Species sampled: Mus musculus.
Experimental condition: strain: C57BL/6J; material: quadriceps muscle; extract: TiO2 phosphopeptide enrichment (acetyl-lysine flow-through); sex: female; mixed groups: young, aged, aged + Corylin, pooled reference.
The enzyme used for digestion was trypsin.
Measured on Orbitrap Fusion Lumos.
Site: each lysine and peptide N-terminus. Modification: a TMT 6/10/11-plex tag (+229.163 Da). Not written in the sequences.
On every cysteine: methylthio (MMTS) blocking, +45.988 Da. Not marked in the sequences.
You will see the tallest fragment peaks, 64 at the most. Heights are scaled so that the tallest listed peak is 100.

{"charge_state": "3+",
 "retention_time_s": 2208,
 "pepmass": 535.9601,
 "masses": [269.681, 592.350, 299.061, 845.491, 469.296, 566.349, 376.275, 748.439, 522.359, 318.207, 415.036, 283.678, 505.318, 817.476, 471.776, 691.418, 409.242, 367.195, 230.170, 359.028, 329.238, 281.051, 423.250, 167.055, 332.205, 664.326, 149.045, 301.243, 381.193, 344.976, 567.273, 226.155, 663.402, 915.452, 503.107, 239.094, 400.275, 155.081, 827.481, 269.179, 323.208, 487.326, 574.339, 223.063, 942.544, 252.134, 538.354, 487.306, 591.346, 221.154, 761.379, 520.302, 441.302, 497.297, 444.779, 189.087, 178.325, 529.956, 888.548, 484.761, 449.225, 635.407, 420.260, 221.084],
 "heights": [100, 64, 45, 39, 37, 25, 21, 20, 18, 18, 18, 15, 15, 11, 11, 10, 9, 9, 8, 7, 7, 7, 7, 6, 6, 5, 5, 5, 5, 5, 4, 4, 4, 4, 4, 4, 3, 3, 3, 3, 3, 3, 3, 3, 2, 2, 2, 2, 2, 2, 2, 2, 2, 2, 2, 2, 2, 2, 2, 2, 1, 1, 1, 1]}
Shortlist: {"VAS(+79.97)PPPGVSEK": 0.99}
Chemical formula: C63[13C]8H119N14[15N]2O23P
Monoisotopic mass: 1604.8581 Da
Matched intensity: 50%
Bonds covered: 10 of 10
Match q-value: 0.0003
Measured neutral mass: 1604.858 Da
Residues the ladder does not order: none
Marked peaks:
155.08: int(PG)
230.17: whole tag
252.13: int(PPG)
301.24: a1
329.24: b1
376.28: y1
400.28: b2
423.25: y6²⁺
469.30: b3-H3PO4
471.78: y7²⁺
487.31: y2-H2O
505.32: y2
520.30: y8²⁺
529.96: parent-H2O³⁺
566.35: b4-H3PO4
567.27: b3
574.34: y3-H2O
592.35: y3
663.40: b5-H3PO4
664.33: b4
691.42: y4
748.44: y5
761.38: b5
817.48: b7-H3PO4
827.48: y6-H2O
845.49: y6
915.45: b7
942.54: y7